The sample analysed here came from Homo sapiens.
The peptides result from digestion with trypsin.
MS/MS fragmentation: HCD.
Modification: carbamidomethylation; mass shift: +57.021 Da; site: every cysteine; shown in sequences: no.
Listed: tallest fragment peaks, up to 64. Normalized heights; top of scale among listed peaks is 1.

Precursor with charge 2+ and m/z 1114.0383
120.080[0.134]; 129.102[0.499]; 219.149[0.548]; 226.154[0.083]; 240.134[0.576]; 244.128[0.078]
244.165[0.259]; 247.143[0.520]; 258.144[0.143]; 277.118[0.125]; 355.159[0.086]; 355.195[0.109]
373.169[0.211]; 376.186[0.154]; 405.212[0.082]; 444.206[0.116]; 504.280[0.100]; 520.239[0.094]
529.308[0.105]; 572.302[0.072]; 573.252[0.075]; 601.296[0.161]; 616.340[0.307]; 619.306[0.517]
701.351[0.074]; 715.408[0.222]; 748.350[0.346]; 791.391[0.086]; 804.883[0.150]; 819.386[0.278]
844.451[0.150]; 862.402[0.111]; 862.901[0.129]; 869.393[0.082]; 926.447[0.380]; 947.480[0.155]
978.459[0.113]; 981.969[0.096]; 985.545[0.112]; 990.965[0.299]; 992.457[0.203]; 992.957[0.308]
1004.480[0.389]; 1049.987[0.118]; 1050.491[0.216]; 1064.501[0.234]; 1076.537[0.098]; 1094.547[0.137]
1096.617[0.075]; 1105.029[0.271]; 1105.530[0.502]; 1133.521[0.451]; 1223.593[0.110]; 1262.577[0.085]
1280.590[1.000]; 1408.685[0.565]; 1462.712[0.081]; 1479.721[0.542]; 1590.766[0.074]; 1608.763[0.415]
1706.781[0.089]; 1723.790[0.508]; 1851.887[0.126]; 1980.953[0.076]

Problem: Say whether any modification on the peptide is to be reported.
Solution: No, none.

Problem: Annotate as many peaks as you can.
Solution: y2 +PK = 244.17; y4 +RE = 529.31; y5 +S = 616.34; y6 +V = 715.41; y7 +E = 844.45; y8 +C = 1004.48; y9 +E = 1133.52; y10 +F = 1280.59; y11 +K = 1408.69; y12 +A = 1479.72; y13 +E = 1608.76; y13++ = 804.88; y14 +D = 1723.79; y14++ = 862.40; y15 +K = 1851.89; y15++ = 926.45; y16++ +E = 990.97; y17++ +F = 1064.50; b2 +VF = 247.14; b3 +E = 376.19; b4 +K = 504.28; b5 +D = 619.31; b6 +E = 748.35; b7 +A = 819.39; b8 +K = 947.48; b9 +F = 1094.55; b10 +E = 1223.59; b16++ = 992.46; y1-H2O = 129.10; y2-H2O = 226.15; y3-H2O = 355.20; y10-H2O = 1262.58; y13-H2O = 1590.77; y16-H2O++ = 981.97; b5-H2O = 601.30; b9-H2O = 1076.54; a2 = 219.15; a7 = 791.39; parent-H2O++ = 1105.03; parent-NH3++ = 1105.53; internal EK-H2O = 240.13; internal KD = 244.13; internal EK = 258.14; internal FE = 277.12; internal EKD-H2O = 355.16; internal EKD = 373.17; internal FEK = 405.21; internal KDEA = 444.21; internal FEKD = 520.24; immonium F = 120.08; y14++ M+1 = 862.90; b16++ M+1 = 992.96

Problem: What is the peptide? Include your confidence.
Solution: VFEKDEAKFECEVSREPK
Confidence in the match: very high